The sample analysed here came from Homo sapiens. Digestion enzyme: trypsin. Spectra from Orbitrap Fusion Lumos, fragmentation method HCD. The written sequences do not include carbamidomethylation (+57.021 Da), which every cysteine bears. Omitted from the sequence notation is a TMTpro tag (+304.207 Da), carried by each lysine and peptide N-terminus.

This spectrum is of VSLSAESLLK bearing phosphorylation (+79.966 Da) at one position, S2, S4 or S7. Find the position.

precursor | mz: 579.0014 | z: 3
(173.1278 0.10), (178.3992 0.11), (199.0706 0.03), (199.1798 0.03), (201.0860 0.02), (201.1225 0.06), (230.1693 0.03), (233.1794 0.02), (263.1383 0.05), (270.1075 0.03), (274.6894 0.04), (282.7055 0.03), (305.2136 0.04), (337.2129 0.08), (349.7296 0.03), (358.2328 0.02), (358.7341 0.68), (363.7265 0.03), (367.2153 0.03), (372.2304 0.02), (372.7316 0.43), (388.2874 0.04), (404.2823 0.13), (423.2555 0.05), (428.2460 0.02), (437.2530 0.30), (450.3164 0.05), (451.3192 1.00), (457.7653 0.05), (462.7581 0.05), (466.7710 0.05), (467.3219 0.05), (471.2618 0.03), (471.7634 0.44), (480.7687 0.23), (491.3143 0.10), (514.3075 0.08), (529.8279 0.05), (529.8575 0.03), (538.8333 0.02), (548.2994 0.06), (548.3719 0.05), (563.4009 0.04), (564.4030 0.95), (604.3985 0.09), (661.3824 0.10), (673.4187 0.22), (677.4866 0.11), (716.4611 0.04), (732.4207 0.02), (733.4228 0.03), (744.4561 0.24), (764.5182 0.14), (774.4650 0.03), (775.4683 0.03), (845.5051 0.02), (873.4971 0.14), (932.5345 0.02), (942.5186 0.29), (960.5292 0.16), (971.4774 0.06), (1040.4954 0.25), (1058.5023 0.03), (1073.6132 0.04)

S4 bears the modification, and the peptide is VSLS[Phospho]AESLLK. The evidence from b2+ at 491.3143 and b3+ at 604.3985 fits S4 and not S2. The fragment evidence, y4+ at 764.5182 and b6+ at 971.4774, agrees with S4 but not with S7.

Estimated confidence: 99%
Explained peaks:
- y1+, 451.3192
- y2+, 564.4030
- b7-H2O+, 1040.4954
- b5-H3PO4+, 744.4561
- b4-H3PO4+, 673.4187
- b7-H3PO4+, 960.5292
- b6-H3PO4+, 873.4971
- y4+, 764.5182
- b1+, 404.2823
- y3+, 677.4866
- int(SL-CO), 173.1278
- b2+, 491.3143
- b3+, 604.3985
- int(SL), 201.1225
- b6+, 971.4774
- b8-H3PO4+, 1073.6132
- whole tag, 305.2136
- y2++, 282.7055
- b7+, 1058.5023
- int(AE), 201.0860